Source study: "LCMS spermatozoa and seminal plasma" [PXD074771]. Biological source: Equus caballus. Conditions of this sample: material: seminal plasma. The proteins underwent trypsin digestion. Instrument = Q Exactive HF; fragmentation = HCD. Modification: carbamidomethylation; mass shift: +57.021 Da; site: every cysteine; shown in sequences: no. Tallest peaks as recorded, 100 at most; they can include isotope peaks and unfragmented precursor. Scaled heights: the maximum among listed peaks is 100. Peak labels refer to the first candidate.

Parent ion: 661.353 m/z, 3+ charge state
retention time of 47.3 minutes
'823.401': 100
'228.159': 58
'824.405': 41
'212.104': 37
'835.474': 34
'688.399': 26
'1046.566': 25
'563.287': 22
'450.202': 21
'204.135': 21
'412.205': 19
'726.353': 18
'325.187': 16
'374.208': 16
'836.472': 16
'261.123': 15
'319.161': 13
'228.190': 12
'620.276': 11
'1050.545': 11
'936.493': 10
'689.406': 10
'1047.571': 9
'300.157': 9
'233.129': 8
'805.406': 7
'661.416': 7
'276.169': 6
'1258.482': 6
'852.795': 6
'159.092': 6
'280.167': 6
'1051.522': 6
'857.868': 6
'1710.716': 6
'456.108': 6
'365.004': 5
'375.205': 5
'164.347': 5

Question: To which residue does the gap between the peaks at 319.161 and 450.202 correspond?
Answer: They sit 131.041 apart, and that matches methionine (M) (residue mass 131.040).

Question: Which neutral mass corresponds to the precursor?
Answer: 1981.037 Da, which is the difference m/z − 1.00728 multiplied by 3.

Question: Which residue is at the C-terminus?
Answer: Lysine, i.e. K.

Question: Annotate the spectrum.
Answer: 204.135 y2 +GK; 319.161 y3 +D; 450.202 y4 +M; 563.287 y5 +L; 726.353 y6 +Y; 823.401 y7 +P; 412.205 y7^2+; 936.493 y8 +L; 1050.545 y9 +N; 276.169 b2 +FK; 688.399 b6; 835.474 b7 +F; 1046.566 b9 +PN; 212.104 internal PN; 233.129 internal PY-28; 261.123 internal PY; 300.157 internal DLA; 325.187 internal PNL; 374.208 internal LPY; 620.276 internal PYLMD; 689.406 b6 iso1; 824.405 y7 iso1; 836.472 b7 iso1; 1047.571 b9 iso1

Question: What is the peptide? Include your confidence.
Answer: FKLDLAFPNLPYLMDGK (confident, 99%)

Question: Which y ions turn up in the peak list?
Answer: y2, y3, y4, y5, y6, y7, y8 and y9.